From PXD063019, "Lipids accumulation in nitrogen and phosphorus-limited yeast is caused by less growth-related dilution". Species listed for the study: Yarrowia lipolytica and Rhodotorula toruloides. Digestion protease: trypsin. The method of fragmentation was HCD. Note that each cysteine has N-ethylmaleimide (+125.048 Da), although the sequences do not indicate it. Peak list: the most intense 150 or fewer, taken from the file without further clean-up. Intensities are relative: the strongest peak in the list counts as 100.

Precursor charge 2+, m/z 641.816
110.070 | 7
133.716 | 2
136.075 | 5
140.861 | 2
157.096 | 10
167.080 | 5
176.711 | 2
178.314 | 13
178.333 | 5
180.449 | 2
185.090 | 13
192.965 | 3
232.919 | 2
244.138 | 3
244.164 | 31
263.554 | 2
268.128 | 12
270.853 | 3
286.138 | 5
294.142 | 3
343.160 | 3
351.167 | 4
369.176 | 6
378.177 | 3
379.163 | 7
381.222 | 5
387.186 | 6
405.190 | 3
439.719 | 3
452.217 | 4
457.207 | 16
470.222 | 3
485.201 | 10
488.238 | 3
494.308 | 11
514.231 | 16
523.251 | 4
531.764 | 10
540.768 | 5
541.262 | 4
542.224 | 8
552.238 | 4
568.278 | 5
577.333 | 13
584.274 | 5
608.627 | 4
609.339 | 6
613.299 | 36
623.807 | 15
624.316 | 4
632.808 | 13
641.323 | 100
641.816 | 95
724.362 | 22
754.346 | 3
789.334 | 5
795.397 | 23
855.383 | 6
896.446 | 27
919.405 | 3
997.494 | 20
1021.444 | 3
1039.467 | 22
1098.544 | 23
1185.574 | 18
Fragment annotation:
- y(2), 244.164
- y(3), 381.222
- y(4), 494.308
- y(5), 609.339
- y(6), 724.362
- y(7), 795.397
- y(8), 896.446
- y(9), 997.494
- y(10), 1098.544
- y(11), 1185.574
- b(2), 185.090
- b(3), 286.138
- b(4), 387.186
- b(5), 488.238
- b(8), 789.334
- b(10), 1039.467
- y(8)-H2O^2+, 439.719
- y(10)-H2O^2+, 540.768
- b(2)-H2O, 167.080
- b(3)-H2O, 268.128
- b(4)-H2O, 369.176
- b(5)-H2O, 470.222
- b(6)-H2O, 541.262
- b(10)-H2O, 1021.444
- a(2), 157.096
- precursor-H2O^2+, 632.808
- precursor^2+, 641.816
- imm H, 110.070
Match: PSTTTADDLHPK (99%)
Matched intensity: 55%
Cleavages seen: 10 of 11
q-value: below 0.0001
Cleavage: one end was not made by the enzyme
Order not fixed by the main ion series: P11-K12